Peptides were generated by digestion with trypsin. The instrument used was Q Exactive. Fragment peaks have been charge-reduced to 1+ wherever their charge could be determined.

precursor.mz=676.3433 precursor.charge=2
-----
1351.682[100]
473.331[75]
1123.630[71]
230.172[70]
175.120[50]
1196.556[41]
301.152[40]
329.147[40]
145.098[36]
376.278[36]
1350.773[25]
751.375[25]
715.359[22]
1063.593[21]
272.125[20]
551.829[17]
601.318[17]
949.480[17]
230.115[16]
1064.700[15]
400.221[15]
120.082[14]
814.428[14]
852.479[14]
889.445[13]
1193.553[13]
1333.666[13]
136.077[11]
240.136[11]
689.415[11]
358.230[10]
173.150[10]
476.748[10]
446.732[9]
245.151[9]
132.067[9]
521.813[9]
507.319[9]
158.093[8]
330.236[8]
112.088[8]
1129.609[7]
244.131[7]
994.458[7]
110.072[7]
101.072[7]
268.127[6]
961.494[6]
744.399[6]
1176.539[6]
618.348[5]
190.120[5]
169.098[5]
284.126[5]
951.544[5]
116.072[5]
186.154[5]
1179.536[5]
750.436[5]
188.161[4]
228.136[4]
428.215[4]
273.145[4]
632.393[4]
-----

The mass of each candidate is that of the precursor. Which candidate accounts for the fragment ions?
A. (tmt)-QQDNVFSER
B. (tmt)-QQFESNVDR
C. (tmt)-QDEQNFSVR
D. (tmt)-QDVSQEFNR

Option A. Matched fragment ions of the b and y series: 8 for A, 3 for B, 3 for C and 3 for D.

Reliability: 99%
Explained peaks: 101.072: imm Q, 112.088: imm R-NH3, 120.082: imm F, 158.093: y1-NH3, 175.120: y1, 230.172: cleaved tag, 330.236: a1, 358.230: b1, 601.318: b3, 715.359: b4, 751.375: y6, 814.428: b5, 961.494: b6, 994.458: y8, 1351.682: p